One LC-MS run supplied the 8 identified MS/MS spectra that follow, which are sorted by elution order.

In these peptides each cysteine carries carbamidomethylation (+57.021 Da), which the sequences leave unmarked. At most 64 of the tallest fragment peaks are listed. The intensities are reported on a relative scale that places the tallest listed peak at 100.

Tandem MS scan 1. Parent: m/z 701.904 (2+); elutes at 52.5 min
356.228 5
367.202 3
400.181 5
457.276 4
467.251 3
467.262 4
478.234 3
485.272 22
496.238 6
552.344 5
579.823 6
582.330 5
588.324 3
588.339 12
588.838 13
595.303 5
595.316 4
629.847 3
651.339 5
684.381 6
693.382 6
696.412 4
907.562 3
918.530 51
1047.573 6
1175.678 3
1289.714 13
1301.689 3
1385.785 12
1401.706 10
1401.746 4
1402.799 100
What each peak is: 367.202 -> y3, 496.238 -> y4, 595.303 -> y5, 918.530 -> y8, 1047.573 -> y9, 1175.678 -> y10, 588.339 -> y10²⁺, 1289.714 -> y11, 356.228 -> b3, 485.272 -> b4, 582.330 -> b5, 907.562 -> b8, 478.234 -> y4-H2O, 579.823 -> y10-NH3²⁺, 467.262 -> b4-H2O, 457.276 -> a4, 693.382 -> prec-NH3²⁺, 1402.799 -> prec, 588.838 -> y10²⁺+i
Candidate: LNKEPLLVEYGK, almost certain, 99%
Explained intensity: 80%; Backbone bonds with an ion: 8 of 11

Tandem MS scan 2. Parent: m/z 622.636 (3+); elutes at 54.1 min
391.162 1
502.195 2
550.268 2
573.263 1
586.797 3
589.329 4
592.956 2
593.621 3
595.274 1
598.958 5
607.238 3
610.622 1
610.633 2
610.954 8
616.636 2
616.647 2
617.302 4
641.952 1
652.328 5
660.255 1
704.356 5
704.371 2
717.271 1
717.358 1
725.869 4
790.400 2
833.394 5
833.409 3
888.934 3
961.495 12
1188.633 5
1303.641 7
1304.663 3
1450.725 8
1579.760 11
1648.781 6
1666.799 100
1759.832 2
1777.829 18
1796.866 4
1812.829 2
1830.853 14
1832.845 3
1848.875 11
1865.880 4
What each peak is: 589.329 -> y5, 704.356 -> y6, 833.394 -> y7, 961.495 -> y8, 1188.633 -> y10, 1303.641 -> y11, 652.328 -> y11²⁺, 1450.725 -> y12, 725.869 -> y12²⁺, 1579.760 -> y13, 1666.799 -> y14, 598.958 -> y15³⁺, 717.358 -> y12-NH3²⁺, 1648.781 -> y14-H2O, 1777.829 -> y15-NH3, 888.934 -> y15-H2O²⁺, 660.255 -> b6-H2O, 573.263 -> b10-NH3²⁺, 616.636 -> prec-H2O³⁺, 1865.880 -> prec, 391.162 -> int FDQ
Candidate: AQSEFDQVKEDSDVLR, almost certain, 99%
Explained intensity: 72%; Backbone bonds with an ion: 10 of 15

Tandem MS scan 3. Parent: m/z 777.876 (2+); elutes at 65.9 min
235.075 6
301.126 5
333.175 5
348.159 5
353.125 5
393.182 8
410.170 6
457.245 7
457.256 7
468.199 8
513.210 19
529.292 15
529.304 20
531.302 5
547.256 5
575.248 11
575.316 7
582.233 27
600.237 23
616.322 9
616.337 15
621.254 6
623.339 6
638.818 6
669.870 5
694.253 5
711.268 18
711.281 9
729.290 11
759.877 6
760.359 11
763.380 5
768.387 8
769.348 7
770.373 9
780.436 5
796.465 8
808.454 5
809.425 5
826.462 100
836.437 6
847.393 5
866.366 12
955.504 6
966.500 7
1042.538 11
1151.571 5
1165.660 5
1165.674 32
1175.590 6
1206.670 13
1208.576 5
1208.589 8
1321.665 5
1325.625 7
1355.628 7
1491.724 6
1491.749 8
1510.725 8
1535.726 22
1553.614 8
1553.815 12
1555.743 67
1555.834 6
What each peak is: 333.175 -> y3, 529.304 -> y5, 616.337 -> y6, 826.462 -> y8, 955.504 -> y9, 1042.538 -> y10, 513.210 -> b4, 600.237 -> b5, 729.290 -> b6, 808.454 -> y8-H2O, 809.425 -> y8-NH3, 1325.625 -> y12-NH3, 582.233 -> b5-H2O, 711.268 -> b6-H2O, 769.348 -> prec-NH3²⁺, 623.339 -> int PLSPVE
Candidate: [-17.0265]-QTWNSEPLSPVEGK, highly likely, 90%
Explained intensity: 39%; Backbone bonds with an ion: 6 of 13

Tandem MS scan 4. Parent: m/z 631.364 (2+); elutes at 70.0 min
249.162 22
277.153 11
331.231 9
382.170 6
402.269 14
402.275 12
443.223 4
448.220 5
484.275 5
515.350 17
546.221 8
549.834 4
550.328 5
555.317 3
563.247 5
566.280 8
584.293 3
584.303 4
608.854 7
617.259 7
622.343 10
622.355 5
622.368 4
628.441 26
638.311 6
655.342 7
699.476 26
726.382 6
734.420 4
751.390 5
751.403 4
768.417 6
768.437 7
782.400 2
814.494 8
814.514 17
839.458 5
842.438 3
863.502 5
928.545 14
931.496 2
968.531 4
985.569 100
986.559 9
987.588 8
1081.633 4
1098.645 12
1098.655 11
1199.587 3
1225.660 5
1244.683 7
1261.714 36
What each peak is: 331.231 -> y3, 402.269 -> y4, 515.350 -> y5, 628.441 -> y6, 699.476 -> y7, 814.494 -> y8, 928.545 -> y9, 985.569 -> y10, 1098.655 -> y11, 549.834 -> y11²⁺, 277.153 -> b2, 448.220 -> b4, 563.247 -> b5, 931.496 -> b9, 968.531 -> y10-NH3, 484.275 -> y10-H2O²⁺, 1081.633 -> y11-NH3, 546.221 -> b5-NH3, 617.259 -> b6-NH3, 842.438 -> b8-H2O, 249.162 -> a2, 622.355 -> prec-H2O²⁺, 1261.714 -> prec
Candidate: YLGNDALIAIAK, almost certain, 99%
Explained intensity: 65%; Backbone bonds with an ion: 9 of 11

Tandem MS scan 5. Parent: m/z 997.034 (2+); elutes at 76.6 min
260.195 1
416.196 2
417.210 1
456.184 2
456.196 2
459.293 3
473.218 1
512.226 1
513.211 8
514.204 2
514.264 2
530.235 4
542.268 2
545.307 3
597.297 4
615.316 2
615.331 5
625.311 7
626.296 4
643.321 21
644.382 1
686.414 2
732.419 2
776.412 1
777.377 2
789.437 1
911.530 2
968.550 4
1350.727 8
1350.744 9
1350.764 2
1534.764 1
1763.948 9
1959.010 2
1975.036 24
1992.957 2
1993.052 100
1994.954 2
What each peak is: 260.195 -> y2, 459.293 -> y4, 686.414 -> y6, 911.530 -> y8, 968.550 -> y9, 1350.744 -> y13, 732.419 -> y14²⁺, 789.437 -> y16²⁺, 1763.948 -> y17, 416.196 -> b3, 473.218 -> b4, 530.235 -> b5, 643.321 -> b6, 1534.764 -> b15, 456.184 -> b4-NH3, 512.226 -> b5-H2O, 513.211 -> b5-NH3, 625.311 -> b6-H2O, 626.296 -> b6-NH3, 1993.052 -> prec
Candidate: QTWGGLPGDLGPQQVAQLK, almost certain, 99%
Explained intensity: 74%; Backbone bonds with an ion: 10 of 18

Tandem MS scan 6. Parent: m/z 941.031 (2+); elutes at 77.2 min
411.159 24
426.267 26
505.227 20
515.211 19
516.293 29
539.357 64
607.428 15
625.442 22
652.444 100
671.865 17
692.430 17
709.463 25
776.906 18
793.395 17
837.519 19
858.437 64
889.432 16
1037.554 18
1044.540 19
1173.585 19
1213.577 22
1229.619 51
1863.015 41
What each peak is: 516.293 -> y5, 858.437 -> y8, 1044.540 -> y10, 1229.619 -> y12, 671.865 -> y13²⁺, 426.267 -> b4, 539.357 -> b5, 652.444 -> b6, 709.463 -> b7, 837.519 -> b8, 692.430 -> b7-NH3
Candidate: AQIILLGQSVNVEAGNVR, highly likely, 90%
Explained intensity: 63%; Backbone bonds with an ion: 7 of 17

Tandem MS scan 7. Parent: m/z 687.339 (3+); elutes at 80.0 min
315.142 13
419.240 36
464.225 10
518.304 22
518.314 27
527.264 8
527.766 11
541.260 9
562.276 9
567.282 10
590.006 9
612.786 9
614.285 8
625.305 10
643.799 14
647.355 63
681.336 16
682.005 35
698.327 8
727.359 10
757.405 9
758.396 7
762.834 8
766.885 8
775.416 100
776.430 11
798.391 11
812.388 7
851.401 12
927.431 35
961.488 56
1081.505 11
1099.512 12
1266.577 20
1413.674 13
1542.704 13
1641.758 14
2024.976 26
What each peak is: 419.240 -> y3, 518.314 -> y4, 647.355 -> y5, 775.416 -> y6, 961.488 -> y7, 567.282 -> y9²⁺, 727.359 -> b7, 798.391 -> b8, 927.431 -> b9, 464.225 -> b9²⁺, 1099.512 -> b11, 1413.674 -> b13, 1542.704 -> b14, 1641.758 -> b15, 757.405 -> y6-H2O, 758.396 -> y6-NH3, 562.276 -> b6-H2O, 1081.505 -> b11-H2O, 541.260 -> b11-H2O²⁺, 698.327 -> b13-H2O²⁺, 762.834 -> b14-H2O²⁺, 812.388 -> b15-H2O²⁺, 681.336 -> prec-H2O³⁺
Candidate: GGHVQTFAEATWQEVMLR, highly likely, 90%
Explained intensity: 70%; Backbone bonds with an ion: 8 of 17

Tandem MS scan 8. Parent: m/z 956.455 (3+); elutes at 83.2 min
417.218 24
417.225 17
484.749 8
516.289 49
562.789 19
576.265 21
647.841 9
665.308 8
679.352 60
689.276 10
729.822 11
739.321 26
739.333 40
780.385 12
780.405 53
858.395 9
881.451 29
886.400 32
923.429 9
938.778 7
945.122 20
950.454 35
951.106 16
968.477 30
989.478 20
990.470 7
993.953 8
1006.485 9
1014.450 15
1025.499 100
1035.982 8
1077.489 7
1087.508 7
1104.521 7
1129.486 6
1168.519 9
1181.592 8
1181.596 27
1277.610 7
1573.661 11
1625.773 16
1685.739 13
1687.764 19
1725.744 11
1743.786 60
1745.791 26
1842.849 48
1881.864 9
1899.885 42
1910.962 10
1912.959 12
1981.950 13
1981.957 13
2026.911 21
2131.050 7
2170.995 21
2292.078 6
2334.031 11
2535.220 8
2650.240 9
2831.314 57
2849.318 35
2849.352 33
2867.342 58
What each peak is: 417.218 -> y3, 516.289 -> y4, 679.352 -> y5, 780.405 -> y6, 881.451 -> y7, 968.477 -> y8, 484.749 -> y8²⁺, 1025.499 -> y9, 562.789 -> y10²⁺, 1181.592 -> y11, 647.841 -> y12²⁺, 1625.773 -> y15, 1981.950 -> y18, 2292.078 -> y20, 576.265 -> b5, 739.333 -> b6, 886.400 -> b7, 1014.450 -> b8, 1129.486 -> b9, 1573.661 -> b13, 1743.786 -> b15, 1842.849 -> b16, 1899.885 -> b17, 1725.744 -> b15-H2O, 1881.864 -> b17-H2O, 2170.995 -> b20-H2O, 2334.031 -> b21-H2O, 950.454 -> prec-H2O³⁺, 2867.342 -> prec
Candidate: ISDPYYFQDLDTDLGVGSTTYVNQR, almost certain, 99%
Explained intensity: 62%; Backbone bonds with an ion: 16 of 24

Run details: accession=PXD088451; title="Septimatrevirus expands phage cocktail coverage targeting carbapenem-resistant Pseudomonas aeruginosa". Proteins extracted in SDT buffer at 95°C, FASP digestion with trypsin, peptides extracted with formic acid/acetonitrile into PEG-preloaded vials; nanoLC (RSLC, 2-column, 108 min) DDA on timsTOF HT. Digestion of the proteins employed trypsin. Mass spectrometer used: timsTOF HT.